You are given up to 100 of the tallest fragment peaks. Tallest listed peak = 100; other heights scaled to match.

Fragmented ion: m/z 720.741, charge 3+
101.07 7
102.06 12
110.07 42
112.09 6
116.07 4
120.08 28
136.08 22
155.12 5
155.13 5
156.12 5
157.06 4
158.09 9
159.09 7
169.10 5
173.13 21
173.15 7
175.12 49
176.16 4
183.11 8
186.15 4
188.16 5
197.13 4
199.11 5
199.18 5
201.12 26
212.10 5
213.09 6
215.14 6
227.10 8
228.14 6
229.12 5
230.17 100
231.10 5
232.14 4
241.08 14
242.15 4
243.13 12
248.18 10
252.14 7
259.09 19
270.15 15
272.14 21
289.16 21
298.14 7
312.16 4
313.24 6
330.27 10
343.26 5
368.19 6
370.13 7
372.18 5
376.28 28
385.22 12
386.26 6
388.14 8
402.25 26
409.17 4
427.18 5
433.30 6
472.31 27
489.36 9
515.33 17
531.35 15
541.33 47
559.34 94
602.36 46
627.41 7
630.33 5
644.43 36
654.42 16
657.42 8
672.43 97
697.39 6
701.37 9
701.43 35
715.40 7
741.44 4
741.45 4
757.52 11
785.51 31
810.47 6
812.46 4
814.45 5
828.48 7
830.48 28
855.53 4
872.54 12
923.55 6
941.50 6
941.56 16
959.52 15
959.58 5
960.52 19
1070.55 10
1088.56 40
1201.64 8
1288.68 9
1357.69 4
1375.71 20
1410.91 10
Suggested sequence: K(tmt)NSLISSLEEEVSILNR - secure, 99%
Explained intensity: 72%
Bonds covered: 15 of 16
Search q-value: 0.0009
Protein: Nuclear mitotic apparatus protein 1 (NUMA1, Q14980)
Species: Homo sapiens
Assigned peaks: 102.06 is immonium E, 112.09 is immonium R-17, 158.09 is y1-17, 173.13 is int. SL-28, 175.12 is y1, 183.11 is int. SL-18, 201.12 is int. SL, 215.14 is int. LE-28, 228.14 is int. LN, 229.12 is int. EV, 230.17 is tag ion, 231.10 is int. EE-28, 241.08 is int. EE-18, 243.13 is int. LE, 259.09 is int. EE, 272.14 is y2-17, 289.16 is y2, 330.27 is a1, 370.13 is int. EEE-18, 372.18 is int. LEE, 385.22 is y3-17, 388.14 is int. EEE, 402.25 is y3, 472.31 is b2, 515.33 is y4, 531.35 is a3, 541.33 is b3-18, 559.34 is b3, 602.36 is y5, 644.43 is a4, 654.42 is b4-18, 672.43 is b4, 701.43 is y6, 757.52 is a5, 785.51 is b5, 812.46 is y7-18, 830.48 is y7, 872.54 is b6, 941.50 is y8-18, 941.56 is b7-18, 959.52 is y8, 959.58 is b7, 1070.55 is y9-18, 1088.56 is y9, 1201.64 is y10, 1288.68 is y11, 1357.69 is y12-18, 1375.71 is y12

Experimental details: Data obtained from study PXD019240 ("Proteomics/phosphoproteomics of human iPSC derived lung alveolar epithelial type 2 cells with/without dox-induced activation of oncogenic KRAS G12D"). Species: Homo sapiens. The sample: strain: iPSC line with NKX2-1 GFP and SFTPC tdTomato reporters; material: iPSC-derived alveolar epithelial type 2 cells; genotype: doxycycline-inducible KRAS G12D in AAVS1; extract: whole proteome; tmt mix: doxycycline vs vehicle. The digestion used trypsin. Spectrometer: Q Exactive HF-X. These are deconvoluted peaks, so an ion of higher charge, the precursor included, can appear at its 1+ m/z.